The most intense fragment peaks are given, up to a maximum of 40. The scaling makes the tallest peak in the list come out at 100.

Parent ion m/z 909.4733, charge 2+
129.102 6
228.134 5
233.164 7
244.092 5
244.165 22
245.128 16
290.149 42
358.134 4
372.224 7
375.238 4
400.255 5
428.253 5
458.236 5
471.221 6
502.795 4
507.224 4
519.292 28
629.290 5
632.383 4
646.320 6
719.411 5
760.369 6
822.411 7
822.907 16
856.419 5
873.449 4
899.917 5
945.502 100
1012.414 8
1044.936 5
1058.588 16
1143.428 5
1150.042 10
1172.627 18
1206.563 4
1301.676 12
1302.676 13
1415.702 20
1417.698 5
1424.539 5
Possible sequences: {"AAFLNENLPESIFGAPK": 0.99}
Modified residues: none
Theoretical neutral mass: 1816.9359 Da
Intensity explained: 74%
Bonds covered: 11 of 16
From protein: Splicing factor 3B subunit 3 (SF3B3, Q15393)
Position in protein: 840-856
Species: Homo sapiens
Order not fixed by the main ion series: A1-F3, P9-E10, G14-A15, P16-K17
Fragment annotation: y1-H2O = 129.102, internal LN = 228.134, internal NE = 244.092, y2 = 244.165, b3 = 290.149, internal NEN = 358.134, y4 = 372.224, internal LNEN = 471.221, y5 = 519.292, b6-NH3 = 629.290, y6 = 632.383, b6 = 646.320, y7 = 719.411, b7 = 760.369, b8-NH3 = 856.419, b8 = 873.449, y9 = 945.502, y10 = 1058.588, y11 = 1172.627, y12 = 1301.676, y12 isotope = 1302.676, y13 = 1415.702

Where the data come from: This one is from Homo sapiens. Fragmented by HCD.